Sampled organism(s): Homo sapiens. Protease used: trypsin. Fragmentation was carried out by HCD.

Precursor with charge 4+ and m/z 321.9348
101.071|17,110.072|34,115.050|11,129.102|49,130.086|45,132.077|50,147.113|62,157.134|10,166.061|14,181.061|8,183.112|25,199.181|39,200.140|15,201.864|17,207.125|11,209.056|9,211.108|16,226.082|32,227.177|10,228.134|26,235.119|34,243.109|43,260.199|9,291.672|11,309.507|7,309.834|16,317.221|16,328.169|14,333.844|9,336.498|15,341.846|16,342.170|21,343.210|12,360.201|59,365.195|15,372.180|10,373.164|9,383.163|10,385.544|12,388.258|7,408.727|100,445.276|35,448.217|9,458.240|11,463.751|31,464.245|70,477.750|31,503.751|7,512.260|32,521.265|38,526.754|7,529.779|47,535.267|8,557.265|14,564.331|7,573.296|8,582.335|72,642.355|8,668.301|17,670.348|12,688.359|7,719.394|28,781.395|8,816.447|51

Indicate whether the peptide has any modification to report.
No, nothing to report.

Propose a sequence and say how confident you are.
LLNQPHHGAGIK, probability 99%

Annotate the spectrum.
mz,ion
408.73,y8^2+
582.34,y6
464.25,y9-17^2+
147.11,y1
360.20,y7^2+
816.45,y8
129.10,y1-18
529.78,y10^2+
130.09,y1-17
243.11,internal NQ
199.18,a2
521.27,y10-17^2+
445.28,y5
110.07,imm. H
235.12,internal PH
719.39,y7
228.13,internal LN
101.07,imm. Q
317.22,y3
200.14,internal LN-28
207.13,internal PH-28
291.67,y6^2+
227.18,b2
372.18,internal PHH
260.20,y2
388.26,y4

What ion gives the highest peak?
The annotation at m/z 408.727 is y8^2+, which stands for the last 8 residues (PHHGAGIK), charge 2+.

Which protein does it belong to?
Conserved oligomeric Golgi complex subunit 1 (COG1, Q8WTW3), residues 241 to 252.